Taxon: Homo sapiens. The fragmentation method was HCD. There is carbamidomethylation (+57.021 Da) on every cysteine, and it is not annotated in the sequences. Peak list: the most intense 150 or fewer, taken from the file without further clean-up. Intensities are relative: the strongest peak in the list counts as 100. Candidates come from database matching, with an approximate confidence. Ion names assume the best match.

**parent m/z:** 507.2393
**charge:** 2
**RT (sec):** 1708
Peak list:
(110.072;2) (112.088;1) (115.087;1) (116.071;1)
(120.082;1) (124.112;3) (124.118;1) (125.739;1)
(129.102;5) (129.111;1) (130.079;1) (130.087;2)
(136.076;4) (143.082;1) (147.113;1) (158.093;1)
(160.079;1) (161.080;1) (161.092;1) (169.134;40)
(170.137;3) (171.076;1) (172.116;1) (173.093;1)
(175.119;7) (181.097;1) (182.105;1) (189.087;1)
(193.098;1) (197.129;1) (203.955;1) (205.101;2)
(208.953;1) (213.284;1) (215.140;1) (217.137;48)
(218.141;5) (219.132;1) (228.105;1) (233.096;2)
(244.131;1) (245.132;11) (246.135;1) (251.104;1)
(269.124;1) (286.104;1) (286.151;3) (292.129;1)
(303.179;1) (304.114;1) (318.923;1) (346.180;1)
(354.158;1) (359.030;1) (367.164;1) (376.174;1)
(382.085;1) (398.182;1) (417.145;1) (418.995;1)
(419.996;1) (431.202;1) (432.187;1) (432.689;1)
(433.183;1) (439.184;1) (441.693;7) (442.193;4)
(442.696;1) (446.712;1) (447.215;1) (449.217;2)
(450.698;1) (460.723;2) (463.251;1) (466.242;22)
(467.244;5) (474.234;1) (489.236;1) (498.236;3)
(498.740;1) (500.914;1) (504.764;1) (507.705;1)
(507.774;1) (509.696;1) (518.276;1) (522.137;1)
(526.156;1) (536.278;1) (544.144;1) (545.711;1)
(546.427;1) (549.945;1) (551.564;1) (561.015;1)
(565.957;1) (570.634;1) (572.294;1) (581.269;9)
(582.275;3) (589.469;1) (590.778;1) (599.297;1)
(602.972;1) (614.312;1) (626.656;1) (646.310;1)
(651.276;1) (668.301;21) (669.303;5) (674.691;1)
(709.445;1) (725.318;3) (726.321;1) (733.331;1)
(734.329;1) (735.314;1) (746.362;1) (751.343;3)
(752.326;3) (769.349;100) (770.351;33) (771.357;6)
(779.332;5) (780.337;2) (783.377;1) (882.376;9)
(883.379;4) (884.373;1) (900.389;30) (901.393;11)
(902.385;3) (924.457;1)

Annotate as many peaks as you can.
ion	m/z
immonium R-17	112.088
immonium Y	136.076
y(1)-17	158.093
internal TS-28	161.092
internal TS-18	171.076
y(1)	175.119
internal TS	189.087
internal MT-28	205.101
a(2)	217.137
a(2) 13C	218.141
internal MT	233.096
b(2)	245.132
b(2) 13C	246.135
internal TSD-18	286.104
y(2)-17	286.151
internal YQ	292.129
y(2)	303.179
internal TSD	304.114
b(3)	346.180
y(6)-18^2	376.174
y(7)-18^2	441.693
y(7)-18^2 13C	442.193
y(7)-18^2 13C2	442.696
y(3)-17	449.217
y(7)^2	450.698
y(3)	466.242
y(3) 13C	467.244
parent-18^2	498.236
parent-18^2 13C	498.740
y(4)	581.269
y(4) 13C	582.275
y(5)-17	651.276
y(5)	668.301
y(5) 13C	669.303
y(6)-18	751.343
y(6)-17	752.326
y(6)	769.349
y(6) 13C	770.351
y(6) 13C2	771.357
y(7)-18	882.376
y(7)-18 13C	883.379
y(7)	900.389
y(7) 13C	901.393

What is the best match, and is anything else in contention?
* IMTSDYQR, 99%

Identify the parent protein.
Cyclin-dependent kinase 8 (CDK8, P49336), residues 417 to 424.

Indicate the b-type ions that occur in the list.
b2 and b3.

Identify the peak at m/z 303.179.
What appears at m/z 303.179 is y(2), namely the last 2 residues (QR), charge 1+.

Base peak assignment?
Peak m/z 769.349 -> y(6): the last 6 residues (TSDYQR), charge 1+.